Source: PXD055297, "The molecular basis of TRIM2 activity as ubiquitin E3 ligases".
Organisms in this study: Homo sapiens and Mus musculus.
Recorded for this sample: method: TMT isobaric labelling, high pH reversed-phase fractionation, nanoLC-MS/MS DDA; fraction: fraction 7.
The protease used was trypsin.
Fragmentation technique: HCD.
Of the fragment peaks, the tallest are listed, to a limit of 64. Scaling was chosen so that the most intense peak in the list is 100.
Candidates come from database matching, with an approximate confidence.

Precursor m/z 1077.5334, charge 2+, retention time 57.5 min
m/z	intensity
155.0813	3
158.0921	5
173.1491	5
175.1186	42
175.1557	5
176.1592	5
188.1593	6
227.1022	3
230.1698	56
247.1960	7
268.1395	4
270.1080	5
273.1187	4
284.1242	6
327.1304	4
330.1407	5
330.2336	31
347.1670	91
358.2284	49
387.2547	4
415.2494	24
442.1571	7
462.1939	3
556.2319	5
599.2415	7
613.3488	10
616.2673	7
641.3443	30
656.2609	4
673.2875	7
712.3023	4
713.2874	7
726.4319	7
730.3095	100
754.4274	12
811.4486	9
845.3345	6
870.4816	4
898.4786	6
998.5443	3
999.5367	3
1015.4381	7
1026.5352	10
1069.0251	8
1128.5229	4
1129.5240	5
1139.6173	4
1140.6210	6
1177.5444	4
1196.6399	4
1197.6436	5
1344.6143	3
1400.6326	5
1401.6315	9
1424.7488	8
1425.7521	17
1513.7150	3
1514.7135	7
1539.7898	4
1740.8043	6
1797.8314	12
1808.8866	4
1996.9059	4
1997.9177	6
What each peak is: y1 +R 175.1186; y3 +GD 347.1670; y4 +D 462.1939; y6 +PG 616.2673; y7 +G 673.2875; y8 +G 730.3095; y9 +D 845.3345; y11 +GL 1015.4381; y12 +L 1128.5229; y15 +GSQ 1400.6326; y16 +L 1513.7150; b1 +[+229.1629]-Q 358.2284; b2 +G 415.2494; b4 +PE 641.3443; b5 +L 754.4274; b6 +G 811.4486; b7 +S 898.4786; b8 +Q 1026.5352; b9 +L 1139.6173; b10 +G 1196.6399; b12 +LD 1424.7488; y1-NH3 158.0921; y2-NH3 273.1187; y3-NH3 330.1407; y6-NH3 599.2415; y7-NH3 656.2609; y8-H2O 712.3023; y8-NH3 713.2874; a1 330.2336; a2 387.2547; a4 613.3488; a5 726.4319; a7 870.4816; a8 998.5443; parent-NH3++ 1069.0251; internal GP 155.0813; internal PE 227.1022; internal PGD 270.1080; internal GPE 284.1242; internal DGGP 327.1304; internal PGDGD 442.1571; cleaved tag 230.1698; y12 M+1 1129.5240; b9 M+1 1140.6210; b10 M+1 1197.6436; y15 M+1 1401.6315
Possible identities:
* [+229.1629]-QGPELGSQLGLDGGPGDGDR, almost certain
Backbone bonds with an ion: 16 of 19 | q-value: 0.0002 | Precursor neutral mass: 2153.052 Da | Stretches of unproven order: P3-E4, P15-G16, G18-D19